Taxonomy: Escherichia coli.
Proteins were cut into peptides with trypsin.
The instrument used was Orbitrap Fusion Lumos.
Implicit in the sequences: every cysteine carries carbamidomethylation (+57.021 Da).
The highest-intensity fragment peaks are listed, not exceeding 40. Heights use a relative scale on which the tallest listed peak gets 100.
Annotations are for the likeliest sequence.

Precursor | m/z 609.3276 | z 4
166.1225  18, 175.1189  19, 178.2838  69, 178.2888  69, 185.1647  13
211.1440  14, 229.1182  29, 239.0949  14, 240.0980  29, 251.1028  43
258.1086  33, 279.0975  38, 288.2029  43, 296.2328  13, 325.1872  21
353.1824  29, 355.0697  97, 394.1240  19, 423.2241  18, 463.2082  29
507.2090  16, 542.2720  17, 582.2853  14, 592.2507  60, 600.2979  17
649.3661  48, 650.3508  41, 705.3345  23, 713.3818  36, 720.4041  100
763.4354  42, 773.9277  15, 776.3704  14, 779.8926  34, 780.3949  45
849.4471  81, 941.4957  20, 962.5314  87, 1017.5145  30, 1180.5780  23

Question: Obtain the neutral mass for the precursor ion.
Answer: 2433.281 Da. Working: subtract the proton mass 1.00728 from the m/z, then multiply by 4.

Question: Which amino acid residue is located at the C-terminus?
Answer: Arginine, symbol R.

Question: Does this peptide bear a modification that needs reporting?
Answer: No, none to report.

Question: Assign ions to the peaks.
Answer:
  175.1189 y1
  211.1440 b2
  423.2241 PPEV internal
  463.2082 y3
  542.2720 HYLQ internal
  582.2853 y9-NH3 2+
  592.2507 y4
  650.3508 b6
  705.3345 y5
  763.4354 b7
  776.3704 y6
  779.8926 y13 2+
  780.3949 y13 2+ M+1
  1017.5145 y8
  1180.5780 y9

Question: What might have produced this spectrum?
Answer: LPPEVNLIAVAHYLQALECQR, confident